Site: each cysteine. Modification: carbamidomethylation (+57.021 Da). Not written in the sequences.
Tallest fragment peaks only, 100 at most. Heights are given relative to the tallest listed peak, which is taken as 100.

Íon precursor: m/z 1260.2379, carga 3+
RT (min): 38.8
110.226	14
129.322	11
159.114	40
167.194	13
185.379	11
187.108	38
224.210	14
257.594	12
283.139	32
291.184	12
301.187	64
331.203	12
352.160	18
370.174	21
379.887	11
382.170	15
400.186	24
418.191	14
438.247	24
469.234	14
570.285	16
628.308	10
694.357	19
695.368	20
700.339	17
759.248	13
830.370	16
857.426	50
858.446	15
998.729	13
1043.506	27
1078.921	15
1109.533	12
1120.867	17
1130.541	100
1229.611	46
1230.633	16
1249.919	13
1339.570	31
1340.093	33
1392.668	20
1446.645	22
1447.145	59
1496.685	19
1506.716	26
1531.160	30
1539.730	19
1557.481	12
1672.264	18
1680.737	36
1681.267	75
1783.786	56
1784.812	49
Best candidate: SVSGSPGQSVTISCTGTSSDVGGYN(deam)YVSWYQQHPGK 40% or SVSGSPGQSVTISCTGTSSDVGGYNYVSWYQQHPGK via the M+1 peak 30% or SVSGSPGQ(deam)SVTISCTGTSSDVGGYNYVSWYQQHPGK 15%
Protein's organism: Homo sapiens
Neutral mass: 3777.692 Da
Ions assigned, assuming the first:
mz,ion
159.114,a2
187.108,b2
283.139,int(PGQ)
301.187,y3
370.174,int(SPGQ)
400.186,b5-H2O
418.191,b5
438.247,y4
570.285,int(PGQSVT)
694.357,y6
700.339,b8
857.426,y7
1043.506,y8
1130.541,y9
1229.611,y10
1340.093,y24^2
1392.668,y11
1447.145,y26^2
1496.685,y27^2
1531.160,y28-H2O^2
1672.264,y31-H2O^2
1681.267,y31^2
1784.812,y15

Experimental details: Taxonomy: Homo sapiens. Proteolysis: trypsin. Frag. method: HCD.